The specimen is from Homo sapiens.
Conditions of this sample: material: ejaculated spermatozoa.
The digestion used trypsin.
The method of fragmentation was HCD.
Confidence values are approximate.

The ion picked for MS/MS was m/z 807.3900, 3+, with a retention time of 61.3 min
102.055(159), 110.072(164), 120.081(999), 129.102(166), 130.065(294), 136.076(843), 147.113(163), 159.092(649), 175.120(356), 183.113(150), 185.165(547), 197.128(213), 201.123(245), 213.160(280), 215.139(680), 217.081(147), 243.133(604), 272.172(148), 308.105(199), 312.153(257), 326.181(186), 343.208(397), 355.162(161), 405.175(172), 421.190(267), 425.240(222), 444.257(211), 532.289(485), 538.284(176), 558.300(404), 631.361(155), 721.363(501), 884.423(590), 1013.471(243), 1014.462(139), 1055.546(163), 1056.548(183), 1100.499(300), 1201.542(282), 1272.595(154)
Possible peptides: {"VLDTIC(+57.02)FIWATSEYYNTPAR": "99%"}
Calculated monoisotopic mass: 2419.1518 Da; Precursor mass error: -1.5 ppm; Explained intensity: 68%; Source protein: Dynein axonemal heavy chain 17 (DNAH17, Q9UFH2); Position in protein: 314-333; Species: Homo sapiens; Stretches of unproven order: V1-L2, D3-W9, P18-A19
Fragment assignments: y1 +R (175.12), y3 +PA (343.21), y4 +T (444.26), y5 +N (558.30), y6 +Y (721.36), y7 +Y (884.42), y8 +E (1013.47), y9 +S (1100.50), y10 +T (1201.54), y11 +A (1272.60), b2 +VL (213.16), y3-17 (326.18), a2 (185.17), internal-TI-18 (197.13), internal-TI (215.14), internal-DT (217.08), internal-C(+57.02)F (308.11), internal-IC(+57.02)F (421.19), imm(E) (102.06), imm(F) (120.08), imm(Y) (136.08), imm(W) (159.09)